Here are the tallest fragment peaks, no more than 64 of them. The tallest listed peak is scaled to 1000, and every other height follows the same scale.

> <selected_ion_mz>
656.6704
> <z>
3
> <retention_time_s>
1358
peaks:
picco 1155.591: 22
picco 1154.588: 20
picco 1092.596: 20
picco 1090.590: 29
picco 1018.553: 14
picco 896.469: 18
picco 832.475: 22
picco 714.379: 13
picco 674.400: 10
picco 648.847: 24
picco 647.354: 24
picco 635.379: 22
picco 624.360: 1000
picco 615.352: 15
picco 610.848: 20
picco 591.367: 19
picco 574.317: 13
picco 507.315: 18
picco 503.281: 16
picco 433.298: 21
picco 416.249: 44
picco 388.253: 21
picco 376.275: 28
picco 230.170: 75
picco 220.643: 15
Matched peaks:
cleaved tag: 230.17
y1: 376.28
y2: 507.32
y4: 635.38
b6: 714.38
Leading candidate: [TMT6plex]-AMPGGATSSSQEGAMK[TMT6plex] [probable, 85%]
Modified residues: a TMT 6/10/11-plex tag on the N-terminus and a TMT 6/10/11-plex tag on K16 | Formula: C75[13C]8H140N20[15N]2O28S2 | Theoretical neutral mass: 1966.9858 Da | Matched intensity: 10% | Bonds covered: 4 of 15 | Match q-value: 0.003

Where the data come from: Organism: Oceanidesulfovibrio marinus. Enzyme used for proteolysis: trypsin. Tandem mass spectra were obtained on Q Exactive Plus by means of HCD fragmentation.